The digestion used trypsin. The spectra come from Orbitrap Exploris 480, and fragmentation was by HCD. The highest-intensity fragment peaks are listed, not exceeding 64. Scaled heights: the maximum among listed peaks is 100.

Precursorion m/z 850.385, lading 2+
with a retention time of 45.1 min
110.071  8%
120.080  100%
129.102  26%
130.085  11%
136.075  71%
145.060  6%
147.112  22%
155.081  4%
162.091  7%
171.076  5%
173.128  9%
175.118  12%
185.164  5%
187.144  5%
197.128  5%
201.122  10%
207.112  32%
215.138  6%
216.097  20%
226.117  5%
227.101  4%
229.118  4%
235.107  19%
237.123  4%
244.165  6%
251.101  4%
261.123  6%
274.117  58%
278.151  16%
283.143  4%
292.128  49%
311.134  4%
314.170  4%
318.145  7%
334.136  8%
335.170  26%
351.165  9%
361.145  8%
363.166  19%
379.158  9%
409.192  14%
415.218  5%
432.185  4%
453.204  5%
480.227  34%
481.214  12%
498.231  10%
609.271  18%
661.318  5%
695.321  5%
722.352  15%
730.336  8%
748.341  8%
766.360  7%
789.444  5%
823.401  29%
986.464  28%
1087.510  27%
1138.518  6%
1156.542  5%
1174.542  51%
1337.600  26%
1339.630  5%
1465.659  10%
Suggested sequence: FSGAYSTYTLEAMMK (99%)
Modified residues: none
Share of listed intensity explained: 79%
Cleavages seen: 13 of 14
Neutral mass: 1698.755 Da
Order taken from the database: F1-S2
Annotated peaks: immonium F = 120.080, y1-H2O = 129.102, y1-NH3 = 130.085, immonium Y = 136.075, internal-SG = 145.060, y1 = 147.112, internal-TL-CO = 187.144, internal-TL-H2O = 197.128, a2 = 207.112, internal-TL = 215.138, internal-SGA = 216.097, b2 = 235.107, internal-YS = 251.101, y2-NH3 = 261.123, b3-H2O = 274.117, y2 = 278.151, b3 = 292.128, internal-LEA = 314.170, a4 = 335.170, b4 = 363.166, internal-SGAY = 379.158, y3 = 409.192, internal-TLEA = 415.218, y4 = 480.227, y5 = 609.271, y6 = 722.352, y7 = 823.401, y8 = 986.464, y9 = 1087.510, y10-H2O = 1156.542, y10 = 1174.542, y11 = 1337.600, y13 = 1465.659